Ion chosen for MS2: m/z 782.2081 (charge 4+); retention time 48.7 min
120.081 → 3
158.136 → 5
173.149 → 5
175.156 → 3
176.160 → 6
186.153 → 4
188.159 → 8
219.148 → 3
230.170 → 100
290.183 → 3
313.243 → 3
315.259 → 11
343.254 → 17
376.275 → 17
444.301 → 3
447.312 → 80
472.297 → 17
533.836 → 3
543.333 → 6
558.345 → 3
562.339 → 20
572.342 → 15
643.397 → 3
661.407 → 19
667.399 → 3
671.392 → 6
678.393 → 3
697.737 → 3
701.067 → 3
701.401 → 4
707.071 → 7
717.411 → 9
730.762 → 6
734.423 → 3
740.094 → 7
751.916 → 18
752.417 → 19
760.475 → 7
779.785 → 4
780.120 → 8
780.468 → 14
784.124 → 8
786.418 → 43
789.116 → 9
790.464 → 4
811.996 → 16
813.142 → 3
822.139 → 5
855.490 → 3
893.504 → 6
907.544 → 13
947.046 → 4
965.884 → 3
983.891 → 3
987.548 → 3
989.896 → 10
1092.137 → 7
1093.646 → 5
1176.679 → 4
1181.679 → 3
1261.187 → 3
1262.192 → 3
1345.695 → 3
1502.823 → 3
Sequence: [TMT6plex]-IEAQNK[TMT6plex]P[Oxidation]FDAK[TMT6plex]SSVFVVDAK[TMT6plex]
Confidence: likely
Precursor neutral mass: 3124.803 Da
Labelled peaks:
120.081 → 3 (F immonium)
158.136 → 5 (unknown)
173.149 → 5 (unknown)
175.156 → 3 (unknown)
176.160 → 6 (unknown)
186.153 → 4 (unknown)
188.159 → 8 (unknown)
219.148 → 3 (unknown)
230.170 → 100 (cleaved tag)
290.183 → 3 (unknown)
313.243 → 3 (unknown)
315.259 → 11 (a1)
343.254 → 17 (b1)
376.275 → 17 (y1)
444.301 → 3 (a2)
447.312 → 80 (y2)
472.297 → 17 (b2)
533.836 → 3 (unknown)
543.333 → 6 (b3)
558.345 → 3 (unknown)
562.339 → 20 (y3)
572.342 → 15 (unknown)
643.397 → 3 (y4-H2O)
661.407 → 19 (y4)
667.399 → 3 (unknown)
671.392 → 6 (b4)
678.393 → 3 (b12³⁺)
697.737 → 3 (unknown)
701.067 → 3 (unknown)
701.401 → 4 (unknown)
707.071 → 7 (unknown)
717.411 → 9 (unknown)
730.762 → 6 (unknown)
734.423 → 3 (unknown)
740.094 → 7 (unknown)
751.916 → 18 (unknown)
752.417 → 19 (unknown)
760.475 → 7 (y5)
779.785 → 4 (unknown)
780.120 → 8 (unknown)
780.468 → 14 (unknown)
784.124 → 8 (unknown)
786.418 → 43 (unknown)
789.116 → 9 (unknown)
790.464 → 4 (unknown)
811.996 → 16 (unknown)
813.142 → 3 (unknown)
822.139 → 5 (unknown)
855.490 → 3 (b17³⁺)
893.504 → 6 (unknown)
907.544 → 13 (y6)
947.046 → 4 (unknown)
965.884 → 3 (unknown)
983.891 → 3 (unknown)
987.548 → 3 (unknown)
989.896 → 10 (unknown)
1092.137 → 7 (unknown)
1093.646 → 5 (y8)
1176.679 → 4 (unknown)
1181.679 → 3 (unknown)
1261.187 → 3 (unknown)
1262.192 → 3 (unknown)
1345.695 → 3 (unknown)
1502.823 → 3 (unknown)

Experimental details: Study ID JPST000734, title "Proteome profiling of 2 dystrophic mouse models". The biological source of the sample is Mus musculus. Sample details: strain: C57BL/6 background; material: tibialis anterior muscle; health: mixed: healthy and Duchenne muscular dystrophy models; multiplexed genotypes: wild type, mdx, mdx52 (3 mice each); fraction: IEF fraction 58. Protease: trypsin. Instrument: Q Exactive, HCD.